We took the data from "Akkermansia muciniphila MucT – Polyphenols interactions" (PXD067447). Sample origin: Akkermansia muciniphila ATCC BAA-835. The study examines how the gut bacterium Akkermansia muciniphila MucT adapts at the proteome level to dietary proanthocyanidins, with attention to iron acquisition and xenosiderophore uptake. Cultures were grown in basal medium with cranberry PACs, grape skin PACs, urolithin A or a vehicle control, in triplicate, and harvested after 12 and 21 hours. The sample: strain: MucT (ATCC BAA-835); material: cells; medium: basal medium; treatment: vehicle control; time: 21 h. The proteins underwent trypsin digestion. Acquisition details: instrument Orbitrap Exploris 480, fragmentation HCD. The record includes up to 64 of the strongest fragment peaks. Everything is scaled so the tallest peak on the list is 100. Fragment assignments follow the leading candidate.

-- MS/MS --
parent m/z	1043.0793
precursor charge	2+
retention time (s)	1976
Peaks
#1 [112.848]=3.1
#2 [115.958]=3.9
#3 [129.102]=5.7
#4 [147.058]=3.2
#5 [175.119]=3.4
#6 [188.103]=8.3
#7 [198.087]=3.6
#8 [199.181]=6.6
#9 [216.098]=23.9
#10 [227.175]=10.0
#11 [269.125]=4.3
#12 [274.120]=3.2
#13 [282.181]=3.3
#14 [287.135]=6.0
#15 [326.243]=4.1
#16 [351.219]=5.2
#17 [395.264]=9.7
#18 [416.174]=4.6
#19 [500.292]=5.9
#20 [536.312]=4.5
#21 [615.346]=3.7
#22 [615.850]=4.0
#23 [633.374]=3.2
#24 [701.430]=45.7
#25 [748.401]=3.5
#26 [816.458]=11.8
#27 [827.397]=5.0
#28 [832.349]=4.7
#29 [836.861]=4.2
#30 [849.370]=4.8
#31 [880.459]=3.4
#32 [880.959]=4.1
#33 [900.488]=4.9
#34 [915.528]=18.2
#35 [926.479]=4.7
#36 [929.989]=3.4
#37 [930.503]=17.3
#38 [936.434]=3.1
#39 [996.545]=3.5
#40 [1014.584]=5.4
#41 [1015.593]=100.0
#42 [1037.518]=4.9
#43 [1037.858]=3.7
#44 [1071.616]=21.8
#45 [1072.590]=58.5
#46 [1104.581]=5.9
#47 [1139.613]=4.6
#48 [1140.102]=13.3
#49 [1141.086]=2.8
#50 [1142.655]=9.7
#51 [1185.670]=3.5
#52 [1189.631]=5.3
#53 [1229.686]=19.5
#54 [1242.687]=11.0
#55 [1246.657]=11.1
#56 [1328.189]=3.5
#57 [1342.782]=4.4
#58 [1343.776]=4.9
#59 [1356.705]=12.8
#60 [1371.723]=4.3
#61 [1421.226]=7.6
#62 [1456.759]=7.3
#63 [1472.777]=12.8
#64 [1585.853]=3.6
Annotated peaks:
129.102: y1-H2O+
199.181: a2+
227.175: b2+
326.243: b3+
500.292: b4+
633.374: y5+
748.401: y6+
880.459: y15++
880.959: y15++ M+1
900.488: b8+
929.989: y16++
1072.590: y9+
1185.670: y10+
1242.687: y11+
1371.723: y12+
1472.777: y13+
1585.853: y14+
Interpretation: LIVC[Propionamide]ITEGIPVQDMQKVK
Chance of being right: 90%
Lower-ranked matches: -
Calculated mass: 2084.1374 Da; Error: +3.2 ppm; Bond coverage: 10 of 17; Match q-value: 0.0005; Protein: Succinate--CoA ligase [ADP-forming] subunit alpha (sucD, B2UMH4); Protein's organism: Akkermansia muciniphila; Measured neutral mass: 2084.144 Da